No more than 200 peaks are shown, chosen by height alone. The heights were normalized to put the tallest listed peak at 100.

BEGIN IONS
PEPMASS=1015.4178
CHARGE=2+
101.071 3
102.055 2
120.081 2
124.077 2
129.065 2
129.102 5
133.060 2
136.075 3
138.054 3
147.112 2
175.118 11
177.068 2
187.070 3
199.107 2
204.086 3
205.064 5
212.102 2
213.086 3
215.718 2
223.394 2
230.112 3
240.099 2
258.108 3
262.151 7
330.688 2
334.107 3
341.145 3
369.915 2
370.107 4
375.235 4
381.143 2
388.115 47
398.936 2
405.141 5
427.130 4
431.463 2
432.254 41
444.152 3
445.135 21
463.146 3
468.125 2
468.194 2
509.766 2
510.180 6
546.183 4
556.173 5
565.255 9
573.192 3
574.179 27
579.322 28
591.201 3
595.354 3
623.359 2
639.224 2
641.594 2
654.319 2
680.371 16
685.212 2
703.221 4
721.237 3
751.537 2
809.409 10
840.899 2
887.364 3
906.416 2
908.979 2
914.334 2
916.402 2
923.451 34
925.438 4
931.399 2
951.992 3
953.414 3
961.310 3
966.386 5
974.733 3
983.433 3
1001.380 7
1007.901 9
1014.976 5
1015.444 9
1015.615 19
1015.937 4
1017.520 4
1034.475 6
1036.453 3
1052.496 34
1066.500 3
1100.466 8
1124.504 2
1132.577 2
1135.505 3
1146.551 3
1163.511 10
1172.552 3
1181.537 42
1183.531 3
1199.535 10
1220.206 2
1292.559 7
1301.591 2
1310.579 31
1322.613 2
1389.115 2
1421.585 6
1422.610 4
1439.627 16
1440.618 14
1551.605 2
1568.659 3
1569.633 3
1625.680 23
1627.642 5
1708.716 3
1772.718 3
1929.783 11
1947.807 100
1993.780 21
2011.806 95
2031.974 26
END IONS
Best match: QEM[+15.9949]GEEEEENETFGLSR
P(correct): 99%
Precursor mass error: -0.4 ppm
Explained intensity: 50%
Backbone bonds with an ion: 15 of 16
Protein match: Nexilin (NEXN, Q0ZGT2)
Residues: 413-429
Organism: Homo sapiens
Observed mass: 2028.821 Da
Peak identities:
175.118: y1
262.151: y2
375.235: y3
432.254: y4
579.322: y5
680.371: y6
809.409: y7
923.451: y8
1052.496: y9
1181.537: y10
1310.579: y11
1439.627: y12
1568.659: y13
1625.680: y14
1772.718: y15
258.108: b2
405.141: b3
591.201: b5
906.416: y8-17
1034.475: y9-18
1163.511: y10-18
1292.559: y11-18
1422.610: y12-17
1708.716: y15-64
240.099: b2-18
341.145: b3-64
388.115: b3-17
444.152: b4-18
445.135: b4-17
573.192: b5-18
574.179: b5-17
703.221: b6-17
914.334: b8-64
961.310: b8-17
101.071: a1
230.112: a2
177.068: M[+15.9949]G-28 internal
187.070: GE internal
205.064: M[+15.9949]G internal
334.107: EM[+15.9949]G internal
463.146: EM[+15.9949]GE internal
102.055: E immonium
120.081: F immonium
1440.618: y12 M+1

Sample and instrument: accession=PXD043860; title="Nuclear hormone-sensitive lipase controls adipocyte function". The origin of the sample is Homo sapiens. enzyme=trypsin. The experiment used Q Exactive as its mass spectrometer. Fragments with a clear isotope pattern were recalculated as singly charged ions.